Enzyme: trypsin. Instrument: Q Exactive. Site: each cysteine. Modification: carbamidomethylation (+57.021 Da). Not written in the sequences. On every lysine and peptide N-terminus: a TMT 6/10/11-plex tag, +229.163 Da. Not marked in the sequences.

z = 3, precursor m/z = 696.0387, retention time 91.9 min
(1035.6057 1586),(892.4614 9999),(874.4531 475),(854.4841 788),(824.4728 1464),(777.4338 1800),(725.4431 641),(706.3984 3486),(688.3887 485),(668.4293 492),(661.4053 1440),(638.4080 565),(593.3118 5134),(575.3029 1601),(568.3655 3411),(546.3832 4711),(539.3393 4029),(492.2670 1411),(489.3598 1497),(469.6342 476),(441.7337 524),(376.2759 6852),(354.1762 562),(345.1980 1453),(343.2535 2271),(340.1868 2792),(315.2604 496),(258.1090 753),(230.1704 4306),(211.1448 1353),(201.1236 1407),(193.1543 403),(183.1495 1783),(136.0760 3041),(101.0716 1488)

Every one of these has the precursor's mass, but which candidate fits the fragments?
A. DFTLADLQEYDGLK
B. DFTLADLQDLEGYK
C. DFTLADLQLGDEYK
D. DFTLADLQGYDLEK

Result: A, DFTLADLQEYDGLK.

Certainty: 99%
Fragment matches:
y1 376.2759
y2 489.3598
y3 546.3832
y4 661.4053
y5 824.4728
b1 345.1980
b2 492.2670
b3 593.3118
b4 706.3984
b5 777.4338
b6 892.4614
b3-H2O 575.3029
b4-H2O 688.3887
b6-H2O 874.4531
internal-QE 258.1090
imm. Q 101.0716
imm. Y 136.0760
whole tag 230.1704